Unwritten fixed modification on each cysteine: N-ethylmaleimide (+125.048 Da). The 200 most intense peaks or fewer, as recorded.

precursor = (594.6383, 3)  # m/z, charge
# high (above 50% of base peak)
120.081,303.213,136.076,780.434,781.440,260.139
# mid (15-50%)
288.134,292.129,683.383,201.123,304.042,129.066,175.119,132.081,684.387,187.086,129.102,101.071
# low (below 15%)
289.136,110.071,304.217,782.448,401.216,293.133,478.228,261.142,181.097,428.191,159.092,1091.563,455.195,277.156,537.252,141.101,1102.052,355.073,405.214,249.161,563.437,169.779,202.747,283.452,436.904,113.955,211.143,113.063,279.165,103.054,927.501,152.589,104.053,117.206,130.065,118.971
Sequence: TWLYQYFPPAPDKR (0.99)
Mods: none
Precursor mass error: -0.3 ppm
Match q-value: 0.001
Source protein: Glucans biosynthesis protein D (mdoD, Q8X9V1)
Position in protein: 529-542
Measured neutral mass: 1780.893 Da
Residues whose order the peaks leave open: T1-W2, Y4-Y6, P9-D12
Assignments:
101.07	imm. Q
120.08	imm. F
136.08	imm. Y
159.09	imm. W
175.12	y1
249.16	LY-CO internal
260.14	a2
261.14	a2 iso1
277.16	LY internal
288.13	b2
289.14	b2 iso1
292.13	YQ internal
293.13	YQ internal iso1
303.21	y2
304.22	y2 iso1
401.22	b3
405.21	LYQ internal
478.23	PPAPD internal
683.38	y6
684.39	y6 iso1
780.43	y7
781.44	y7 iso1
782.45	y7 iso2
927.50	y8

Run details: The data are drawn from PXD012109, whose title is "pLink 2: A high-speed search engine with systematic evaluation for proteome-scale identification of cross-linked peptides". The sample is from Escherichia coli. Sample conditions: material: periplasmic proteins; medium: M9 medium; mixed: unlabeled and 15N-labeled cells; fraction: 7. The proteins had been digested by trypsin. Instrument: Q Exactive; fragmentation: HCD.